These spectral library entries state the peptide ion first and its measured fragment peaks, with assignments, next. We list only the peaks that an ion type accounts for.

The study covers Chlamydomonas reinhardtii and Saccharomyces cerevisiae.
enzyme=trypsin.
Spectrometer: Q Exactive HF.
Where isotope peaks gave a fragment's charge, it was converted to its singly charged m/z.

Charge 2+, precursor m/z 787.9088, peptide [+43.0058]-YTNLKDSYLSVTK
129.102	999	y1-18
130.087	344	y1-17
136.076	748	immonium Y
147.113	563	y1
179.081	325	a1
207.076	445	b1
248.161	796	y2
308.123	196	b2
404.156	218	b3-18
422.168	205	b3
434.260	205	y4
778.377	146	b6
912.466	592	y8
1040.559	710	y9
Estimated confidence: 85%